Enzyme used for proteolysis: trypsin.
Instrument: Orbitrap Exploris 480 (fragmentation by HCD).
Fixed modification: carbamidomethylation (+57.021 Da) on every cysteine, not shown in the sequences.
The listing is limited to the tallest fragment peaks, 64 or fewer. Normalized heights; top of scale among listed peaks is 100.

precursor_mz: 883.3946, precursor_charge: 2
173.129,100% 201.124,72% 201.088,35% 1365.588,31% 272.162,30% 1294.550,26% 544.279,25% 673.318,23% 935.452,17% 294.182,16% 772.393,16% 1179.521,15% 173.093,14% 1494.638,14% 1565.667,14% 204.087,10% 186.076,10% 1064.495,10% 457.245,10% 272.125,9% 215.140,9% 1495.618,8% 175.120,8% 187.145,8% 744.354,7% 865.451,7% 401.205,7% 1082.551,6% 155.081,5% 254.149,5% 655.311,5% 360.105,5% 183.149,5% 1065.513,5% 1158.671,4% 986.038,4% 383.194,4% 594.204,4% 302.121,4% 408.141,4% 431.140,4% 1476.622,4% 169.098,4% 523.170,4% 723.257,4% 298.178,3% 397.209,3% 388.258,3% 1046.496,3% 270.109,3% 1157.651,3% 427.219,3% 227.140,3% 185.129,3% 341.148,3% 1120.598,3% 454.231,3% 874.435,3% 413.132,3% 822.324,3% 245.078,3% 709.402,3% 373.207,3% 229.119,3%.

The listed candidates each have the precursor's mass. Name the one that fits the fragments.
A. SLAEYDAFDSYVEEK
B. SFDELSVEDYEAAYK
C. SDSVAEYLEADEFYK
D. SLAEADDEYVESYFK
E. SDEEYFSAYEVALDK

SLAEADDEYVESYFK, choice D. b and y ions matched in the spectrum: 6 for A, 1 for B, 1 for C, 15 for D and 0 for E.

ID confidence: 99%
Assignments:
y2	294.182
y3	457.245
y4	544.279
y5	673.318
y6	772.393
y7	935.452
y8	1064.495
y9	1179.521
y10	1294.550
y11	1365.588
y12	1494.638
y13	1565.667
b2	201.124
b3	272.162
b4	401.205
y5-H2O	655.311
y12-H2O	1476.622
b3-H2O	254.149
b4-H2O	383.194
b5-H2O	454.231
a2	173.129
a4	373.207
internal-AE-CO	173.093
internal-LA	185.129
internal-AE	201.088
internal-VE	229.119
internal-DE	245.078
internal-AEA	272.125
internal-DDE	360.105
internal-DEY	408.141
internal-EADD	431.140
internal-DDEY	523.170